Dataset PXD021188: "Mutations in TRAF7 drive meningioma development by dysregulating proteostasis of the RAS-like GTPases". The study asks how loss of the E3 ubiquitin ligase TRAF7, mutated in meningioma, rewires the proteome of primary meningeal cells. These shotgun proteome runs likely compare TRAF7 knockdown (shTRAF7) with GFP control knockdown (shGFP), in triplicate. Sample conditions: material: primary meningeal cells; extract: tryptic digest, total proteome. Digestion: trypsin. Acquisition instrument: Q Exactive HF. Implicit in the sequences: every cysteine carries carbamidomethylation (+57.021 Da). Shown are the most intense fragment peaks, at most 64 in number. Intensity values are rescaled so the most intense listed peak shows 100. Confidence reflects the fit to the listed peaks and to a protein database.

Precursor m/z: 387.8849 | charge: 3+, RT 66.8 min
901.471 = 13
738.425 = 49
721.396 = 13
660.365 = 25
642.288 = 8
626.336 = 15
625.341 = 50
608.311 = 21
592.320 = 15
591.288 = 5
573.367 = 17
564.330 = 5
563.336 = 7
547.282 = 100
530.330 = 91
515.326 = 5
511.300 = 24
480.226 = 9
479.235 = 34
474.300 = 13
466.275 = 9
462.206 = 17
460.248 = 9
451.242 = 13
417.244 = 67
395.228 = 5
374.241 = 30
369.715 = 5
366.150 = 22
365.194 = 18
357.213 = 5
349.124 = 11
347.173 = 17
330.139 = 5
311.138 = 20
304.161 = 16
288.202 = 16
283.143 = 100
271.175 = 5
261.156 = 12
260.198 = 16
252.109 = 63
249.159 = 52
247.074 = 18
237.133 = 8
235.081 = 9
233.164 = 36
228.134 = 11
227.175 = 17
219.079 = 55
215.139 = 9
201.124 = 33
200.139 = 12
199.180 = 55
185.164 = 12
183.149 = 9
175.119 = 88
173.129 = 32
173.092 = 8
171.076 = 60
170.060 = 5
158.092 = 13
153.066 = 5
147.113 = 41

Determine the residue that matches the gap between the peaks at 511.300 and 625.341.
Gap of 114.041 observed, consistent with residue mass 114.043 for asparagine (N).

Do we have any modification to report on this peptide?
Modifications to report: none.

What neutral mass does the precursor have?
The calculation (m/z − 1.00728) × 3 returns 1160.633 Da.

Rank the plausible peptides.
IFYINHNIK - high

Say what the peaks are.
y1: 147.113
a2: 233.164
y2: 260.198
b2: 261.156
y3-17: 357.213
internal INH: 365.194
internal NHN: 366.150
y6^2: 369.715
y3: 374.241
y7^2: 451.242
internal INHN: 479.235
y4: 511.300
y5-17: 608.311
y5: 625.341
y6-17: 721.396
y6: 738.425
y7: 901.471

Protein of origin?
E3 ubiquitin-protein ligase NEDD4 (NEDD4, P46934), residues 908 to 916.